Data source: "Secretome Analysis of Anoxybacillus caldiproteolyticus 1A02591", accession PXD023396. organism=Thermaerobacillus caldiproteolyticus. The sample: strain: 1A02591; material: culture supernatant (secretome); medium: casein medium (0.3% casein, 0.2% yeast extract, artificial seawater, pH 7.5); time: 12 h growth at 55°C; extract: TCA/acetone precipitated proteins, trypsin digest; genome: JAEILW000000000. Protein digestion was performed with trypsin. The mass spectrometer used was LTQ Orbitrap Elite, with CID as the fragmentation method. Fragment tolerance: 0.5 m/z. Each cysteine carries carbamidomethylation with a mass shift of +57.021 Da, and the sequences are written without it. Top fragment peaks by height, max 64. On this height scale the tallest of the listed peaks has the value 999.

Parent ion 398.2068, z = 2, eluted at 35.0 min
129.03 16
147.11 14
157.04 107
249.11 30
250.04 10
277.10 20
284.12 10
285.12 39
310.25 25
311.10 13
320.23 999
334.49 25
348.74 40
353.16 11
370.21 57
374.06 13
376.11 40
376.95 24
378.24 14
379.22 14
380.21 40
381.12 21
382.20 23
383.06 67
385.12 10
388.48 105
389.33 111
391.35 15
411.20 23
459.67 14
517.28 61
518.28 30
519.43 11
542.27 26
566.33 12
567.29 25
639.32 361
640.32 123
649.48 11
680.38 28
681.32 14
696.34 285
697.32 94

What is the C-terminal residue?
Lysine, K.

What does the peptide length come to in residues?
The peptide is 7 residues long.

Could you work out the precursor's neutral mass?
794.399 Da, from (m/z − 1.00728) × 2.

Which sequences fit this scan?
VGPMTYK (confidence 0.99)

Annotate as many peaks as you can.
147.11 [y1+] | 157.04 [b2+] | 310.25 [y2+] | 320.23 [y5++] | 348.74 [y6++] | 389.33 [precursor-H2O++] | 411.20 [y3+] | 542.27 [y4+] | 639.32 [y5+] | 640.32 [y5+ M+1] | 696.34 [y6+] | 697.32 [y6+ M+1]